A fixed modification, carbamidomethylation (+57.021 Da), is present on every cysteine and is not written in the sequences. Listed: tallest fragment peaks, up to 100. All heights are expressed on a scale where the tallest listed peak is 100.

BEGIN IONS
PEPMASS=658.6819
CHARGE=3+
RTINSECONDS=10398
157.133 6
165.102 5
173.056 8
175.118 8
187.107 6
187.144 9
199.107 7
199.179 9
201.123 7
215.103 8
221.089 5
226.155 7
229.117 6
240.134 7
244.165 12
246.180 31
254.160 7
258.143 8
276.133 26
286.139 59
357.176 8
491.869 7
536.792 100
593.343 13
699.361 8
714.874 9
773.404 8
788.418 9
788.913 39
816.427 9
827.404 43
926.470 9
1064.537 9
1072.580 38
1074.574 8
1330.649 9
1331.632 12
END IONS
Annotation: 536.792 is y9++, 286.139 is b3+, 1072.580 is y9+, 246.180 is y2+, 276.133 is int FQ, 714.874 is y12++, 788.418 is y13++, 258.143 is a3+, 357.176 is int QID, 173.056 is b2+, 201.123 is int DL-CO, 254.160 is int PR, 229.117 is int DL
Putative peptide: GDLLFQIDPRPFEAEVK
Match probability: 90%
Other possibilities: nothing close
Mods: none | Elemental formula: C91H140N22O27 | Precursor error: -1.0 ppm | Explained intensity: 54% | Protein: Resistance-Nodulation-Cell Division (RND) multidrug efflux membrane fusion protein MexE (mexE, Q9I0Y9) | Protein positions: 89-105 | Residues whose order the peaks leave open: G1-D2, Q6-D8, P9-E15, V16-K17

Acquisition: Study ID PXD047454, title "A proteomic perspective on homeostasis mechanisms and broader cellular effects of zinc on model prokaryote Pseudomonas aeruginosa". The sample material stems from Pseudomonas aeruginosa PAO1. Sample conditions: material: cells; medium: M9 minimal medium; time: 16 h (mid-log phase). Proteolytic enzyme: trypsin. The measurements were made on Q Exactive.